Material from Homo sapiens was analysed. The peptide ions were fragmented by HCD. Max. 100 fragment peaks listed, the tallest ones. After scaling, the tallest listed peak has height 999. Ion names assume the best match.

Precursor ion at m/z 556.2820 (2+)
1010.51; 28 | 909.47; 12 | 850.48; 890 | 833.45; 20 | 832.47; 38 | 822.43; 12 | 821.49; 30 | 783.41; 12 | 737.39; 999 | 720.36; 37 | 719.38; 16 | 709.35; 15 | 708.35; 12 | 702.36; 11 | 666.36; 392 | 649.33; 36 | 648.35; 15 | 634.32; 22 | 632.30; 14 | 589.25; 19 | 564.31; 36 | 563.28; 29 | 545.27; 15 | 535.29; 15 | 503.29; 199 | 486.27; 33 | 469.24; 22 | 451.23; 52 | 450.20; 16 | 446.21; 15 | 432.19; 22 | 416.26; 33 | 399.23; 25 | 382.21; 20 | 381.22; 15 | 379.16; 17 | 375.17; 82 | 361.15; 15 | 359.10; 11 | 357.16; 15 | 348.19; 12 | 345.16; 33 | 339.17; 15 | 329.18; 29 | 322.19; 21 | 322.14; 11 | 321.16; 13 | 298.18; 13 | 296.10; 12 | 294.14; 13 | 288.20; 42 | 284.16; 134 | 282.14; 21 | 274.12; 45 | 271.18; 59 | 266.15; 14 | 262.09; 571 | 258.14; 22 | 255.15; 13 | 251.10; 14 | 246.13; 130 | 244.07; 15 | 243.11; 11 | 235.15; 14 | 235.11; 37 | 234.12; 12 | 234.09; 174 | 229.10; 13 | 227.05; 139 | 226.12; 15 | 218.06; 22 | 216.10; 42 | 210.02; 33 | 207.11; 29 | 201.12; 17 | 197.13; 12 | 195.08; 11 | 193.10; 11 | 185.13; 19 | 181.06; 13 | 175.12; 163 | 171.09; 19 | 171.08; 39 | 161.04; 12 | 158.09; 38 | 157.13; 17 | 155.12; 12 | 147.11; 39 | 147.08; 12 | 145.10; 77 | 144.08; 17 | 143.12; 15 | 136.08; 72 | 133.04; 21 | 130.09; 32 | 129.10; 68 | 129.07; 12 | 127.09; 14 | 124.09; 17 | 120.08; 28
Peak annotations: immonium C(cam) at 133.04, immonium Y at 136.08, internal IA-CO at 157.13, y1-NH3 at 158.09, y1 at 175.12, internal IA at 185.13, internal AY-CO at 207.11, internal SQ at 216.10, a2 at 234.09, internal AY at 235.11, b2-H2O at 244.07, internal C[Carbamidomethyl]I-CO at 246.13, internal YS at 251.10, b2 at 262.09, y2-NH3 at 271.18, internal C[Carbamidomethyl]I at 274.12, y2 at 288.20, internal AYS at 322.14, internal SQL at 329.18, internal C[Carbamidomethyl]IA at 345.16, internal IAY at 348.19, b3-H2O at 357.16, internal YSQ-H2O at 361.15, b3 at 375.17, internal YSQ at 379.16, y3-NH3 at 399.23, y3 at 416.26, b4 at 446.21, internal AYSQ at 450.20, y4-NH3 at 486.27, y4 at 503.29, y5-H2O at 648.35, y5-NH3 at 649.33, y5 at 666.36, y6-H2O at 719.38, y6-NH3 at 720.36, y6 at 737.39, y7-H2O at 832.47, y7-NH3 at 833.45, y7 at 850.48, y8 at 1010.51
Candidate peptides:
1. TC[Carbamidomethyl]IAYSQLR - 0.99
Molecular formula: C47H78N14O15S; Calculated monoisotopic mass: 1110.5492 Da; Error: +0.2 ppm; Explained intensity: 76%; Backbone bonds with an ion: 8 of 8; Species: Homo sapiens; Neutral mass: 1110.549 Da